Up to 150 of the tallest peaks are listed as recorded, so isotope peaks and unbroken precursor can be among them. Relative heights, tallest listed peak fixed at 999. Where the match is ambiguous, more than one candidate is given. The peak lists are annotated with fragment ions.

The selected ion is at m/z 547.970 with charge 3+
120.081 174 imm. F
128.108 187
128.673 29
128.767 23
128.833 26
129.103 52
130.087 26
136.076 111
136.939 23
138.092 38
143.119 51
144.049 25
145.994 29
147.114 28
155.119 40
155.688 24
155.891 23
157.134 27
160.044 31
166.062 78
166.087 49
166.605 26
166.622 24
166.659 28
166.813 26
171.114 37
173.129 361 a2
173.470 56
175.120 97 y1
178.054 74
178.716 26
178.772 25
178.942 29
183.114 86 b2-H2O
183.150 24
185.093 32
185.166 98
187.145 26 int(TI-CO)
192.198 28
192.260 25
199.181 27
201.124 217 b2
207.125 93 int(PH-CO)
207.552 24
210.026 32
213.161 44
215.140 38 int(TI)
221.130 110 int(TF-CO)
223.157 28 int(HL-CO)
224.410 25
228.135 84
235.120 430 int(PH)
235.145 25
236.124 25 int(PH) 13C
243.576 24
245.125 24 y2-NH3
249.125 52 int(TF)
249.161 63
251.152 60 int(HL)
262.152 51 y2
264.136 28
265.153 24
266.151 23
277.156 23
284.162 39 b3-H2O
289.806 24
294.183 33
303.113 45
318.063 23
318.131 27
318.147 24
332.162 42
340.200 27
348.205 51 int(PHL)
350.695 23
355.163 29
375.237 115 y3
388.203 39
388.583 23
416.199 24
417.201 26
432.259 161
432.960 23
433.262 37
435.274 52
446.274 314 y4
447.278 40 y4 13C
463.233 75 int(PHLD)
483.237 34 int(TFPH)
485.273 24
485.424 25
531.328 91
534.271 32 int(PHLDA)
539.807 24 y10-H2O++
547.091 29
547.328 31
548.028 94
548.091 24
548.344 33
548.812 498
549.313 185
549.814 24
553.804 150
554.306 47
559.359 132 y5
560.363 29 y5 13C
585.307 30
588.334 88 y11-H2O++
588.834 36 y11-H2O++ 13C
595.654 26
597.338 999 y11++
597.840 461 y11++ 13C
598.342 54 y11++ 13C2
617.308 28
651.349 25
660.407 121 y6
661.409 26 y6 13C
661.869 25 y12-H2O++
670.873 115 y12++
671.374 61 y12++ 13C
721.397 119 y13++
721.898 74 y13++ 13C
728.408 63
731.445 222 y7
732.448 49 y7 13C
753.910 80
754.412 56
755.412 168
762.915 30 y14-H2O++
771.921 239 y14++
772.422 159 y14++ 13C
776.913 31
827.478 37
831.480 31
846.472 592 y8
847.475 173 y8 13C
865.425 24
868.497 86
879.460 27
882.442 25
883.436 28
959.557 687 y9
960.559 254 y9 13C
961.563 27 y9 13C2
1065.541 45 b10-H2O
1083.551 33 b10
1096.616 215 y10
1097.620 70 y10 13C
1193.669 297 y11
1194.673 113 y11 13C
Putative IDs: {"VTTFPHLDATIALSR": "99%"}
Modified residues: none | Bonds covered: 14 of 14 | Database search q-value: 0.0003 | Observed mass: 1640.888 Da | Cleavage: one end was not made by the enzyme

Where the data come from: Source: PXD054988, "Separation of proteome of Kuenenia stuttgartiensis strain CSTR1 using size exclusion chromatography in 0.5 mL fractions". Source species: Candidatus Kuenenia stuttgartensis. Sample conditions: run type: fraction series; strain: CSTR1; material: cell extract; extract: size exclusion fraction F3 (0.5 mL); fraction: F3. Digestion protease: trypsin. Fragmentation was carried out by HCD, with Orbitrap Fusion as the instrument.